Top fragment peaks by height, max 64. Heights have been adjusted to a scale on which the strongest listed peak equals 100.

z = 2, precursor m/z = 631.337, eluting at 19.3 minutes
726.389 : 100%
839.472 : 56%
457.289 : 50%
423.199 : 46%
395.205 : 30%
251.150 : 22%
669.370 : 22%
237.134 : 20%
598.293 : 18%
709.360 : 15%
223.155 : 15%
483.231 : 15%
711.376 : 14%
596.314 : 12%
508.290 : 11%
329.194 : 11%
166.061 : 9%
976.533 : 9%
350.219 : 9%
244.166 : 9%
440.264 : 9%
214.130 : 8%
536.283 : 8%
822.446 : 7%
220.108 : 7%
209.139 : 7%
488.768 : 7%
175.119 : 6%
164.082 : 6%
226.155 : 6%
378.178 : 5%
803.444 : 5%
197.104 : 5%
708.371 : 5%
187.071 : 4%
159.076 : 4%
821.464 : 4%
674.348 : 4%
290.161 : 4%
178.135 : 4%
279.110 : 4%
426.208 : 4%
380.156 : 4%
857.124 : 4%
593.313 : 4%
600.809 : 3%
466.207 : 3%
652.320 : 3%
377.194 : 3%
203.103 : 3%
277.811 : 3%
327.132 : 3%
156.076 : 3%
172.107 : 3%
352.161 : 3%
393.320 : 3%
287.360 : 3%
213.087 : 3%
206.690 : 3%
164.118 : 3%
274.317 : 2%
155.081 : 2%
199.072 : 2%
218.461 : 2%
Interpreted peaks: 726.389: y7, 839.472: y8, 457.289: y4, 423.199: b4, 395.205: a4, 251.150: HL internal, 669.370: y6, 237.134: VH internal, 709.360: y7-NH3, 223.155: HL-CO internal, 508.290: a5, 976.533: y9, 350.219: VHL internal, 244.166: y2, 440.264: y4-NH3, 214.130: GR internal, 536.283: b5, 822.446: y8-NH3, 209.139: VH-CO internal, 488.768: y9++, 226.155: y2-H2O, 187.071: b2, 159.076: a2, 821.464: y8-H2O, 426.208: PDGR internal, 327.132: GPDG internal, 352.161: DVH internal, 213.087: PD internal, 155.081: GP internal
Peptide call: ADVHLGPDGRPK
Confidence in the match: 0.99
Other contenders: none close
PTMs: none
Monoisotopic mass: 1260.6575 Da
Share of listed intensity explained: 73%
Cleavages seen: 7 of 11
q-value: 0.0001
Species: Madurella mycetomatis
Order not fixed by the main ion series: A1-D2, P7-D8, G9-R10, P11-K12

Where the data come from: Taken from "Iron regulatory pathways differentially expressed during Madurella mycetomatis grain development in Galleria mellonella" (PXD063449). Sample: Madurella mycetomatis. The proteins underwent trypsin digestion. Recorded with HCD fragmentation (instrument: Q Exactive).